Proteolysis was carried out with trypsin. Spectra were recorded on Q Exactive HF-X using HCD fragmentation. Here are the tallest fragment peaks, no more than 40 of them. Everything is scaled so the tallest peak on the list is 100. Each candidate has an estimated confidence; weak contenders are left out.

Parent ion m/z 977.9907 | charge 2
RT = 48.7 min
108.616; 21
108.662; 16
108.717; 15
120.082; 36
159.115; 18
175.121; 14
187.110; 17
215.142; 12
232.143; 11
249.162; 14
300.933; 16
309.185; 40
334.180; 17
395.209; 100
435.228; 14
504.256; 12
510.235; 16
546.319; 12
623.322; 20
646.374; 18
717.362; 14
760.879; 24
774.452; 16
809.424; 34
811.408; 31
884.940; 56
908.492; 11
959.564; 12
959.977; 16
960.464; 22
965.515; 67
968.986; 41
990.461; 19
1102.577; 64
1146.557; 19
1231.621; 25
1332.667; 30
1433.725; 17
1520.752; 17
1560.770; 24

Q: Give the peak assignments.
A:
175.12	y1
232.14	y2
395.21	y3
510.24	y4
623.32	y5
809.42	y7
908.49	y8
965.52	y9
1102.58	y10
1231.62	y11
1433.73	y13
717.36	y13^2+
1520.75	y14
760.88	y14^2+
811.41	y15^2+
884.94	y16^2+
187.11	b2
334.18	b3
435.23	b4
990.46	b9
1146.56	b11
1332.67	b13
1560.77	b15
504.26	b5-H2O
159.12	a2
968.99	precursor-H2O^2+
120.08	Imm-F

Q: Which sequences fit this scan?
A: SVFTSTTEHGVSVLDYGR, secure